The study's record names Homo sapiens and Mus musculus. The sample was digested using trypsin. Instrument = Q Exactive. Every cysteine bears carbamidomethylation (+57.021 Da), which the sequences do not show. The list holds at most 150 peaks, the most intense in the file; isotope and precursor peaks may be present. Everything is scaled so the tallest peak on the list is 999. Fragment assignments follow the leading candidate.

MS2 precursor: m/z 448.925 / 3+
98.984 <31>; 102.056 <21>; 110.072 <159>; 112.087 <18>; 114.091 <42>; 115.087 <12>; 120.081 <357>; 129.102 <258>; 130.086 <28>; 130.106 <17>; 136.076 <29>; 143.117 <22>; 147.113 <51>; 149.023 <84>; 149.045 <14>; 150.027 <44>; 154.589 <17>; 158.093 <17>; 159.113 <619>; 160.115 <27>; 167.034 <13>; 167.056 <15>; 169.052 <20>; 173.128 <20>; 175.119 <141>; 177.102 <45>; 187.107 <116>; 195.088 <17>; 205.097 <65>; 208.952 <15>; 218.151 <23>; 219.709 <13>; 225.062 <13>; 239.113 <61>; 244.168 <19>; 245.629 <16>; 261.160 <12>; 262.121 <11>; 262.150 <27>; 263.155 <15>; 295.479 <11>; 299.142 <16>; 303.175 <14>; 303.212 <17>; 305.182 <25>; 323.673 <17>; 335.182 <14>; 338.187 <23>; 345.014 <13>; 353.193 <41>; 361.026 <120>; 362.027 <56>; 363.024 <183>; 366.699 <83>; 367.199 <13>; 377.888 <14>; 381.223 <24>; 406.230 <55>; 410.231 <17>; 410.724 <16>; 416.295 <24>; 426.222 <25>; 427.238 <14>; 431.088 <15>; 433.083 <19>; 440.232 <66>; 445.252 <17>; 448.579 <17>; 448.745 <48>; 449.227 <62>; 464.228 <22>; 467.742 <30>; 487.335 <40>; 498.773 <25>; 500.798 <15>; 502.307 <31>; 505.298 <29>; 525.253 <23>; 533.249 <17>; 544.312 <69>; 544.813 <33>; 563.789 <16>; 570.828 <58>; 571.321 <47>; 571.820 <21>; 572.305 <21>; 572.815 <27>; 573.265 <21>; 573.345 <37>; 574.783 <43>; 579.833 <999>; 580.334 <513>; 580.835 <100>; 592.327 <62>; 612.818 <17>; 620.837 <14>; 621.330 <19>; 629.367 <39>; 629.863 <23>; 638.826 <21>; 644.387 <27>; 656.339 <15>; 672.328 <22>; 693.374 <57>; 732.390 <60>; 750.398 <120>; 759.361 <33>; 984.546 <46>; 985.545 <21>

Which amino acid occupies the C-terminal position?
R, that is, arginine.

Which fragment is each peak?
  579.833 y10^2+
  159.113 a2
  580.334 y10^2+ 13C
  175.119 y1
  187.107 b2
  580.835 y10^2+ 13C2
  544.312 y9^2+
  570.828 y10-H2O^2+
  571.321 y10-NH3^2+
  487.335 y4
  629.367 y11^2+
  759.361 b7
  544.813 y9^2+ 13C
  160.115 a2 13C
  416.295 y3
  629.863 y11^2+ 13C
  571.820 y10-NH3^2+ 13C
  102.056 imm. E
  244.168 y4^2+
  112.087 imm. R-NH3
  303.212 y2
  158.093 y1-NH3
  500.798 y8^2+

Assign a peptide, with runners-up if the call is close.
SVASREEVAIKR
Confidence: confident, 99%

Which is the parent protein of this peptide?
Histidine--tRNA ligase, mitochondrial (HARS2, P49590, Homo sapiens), residues 481 to 492.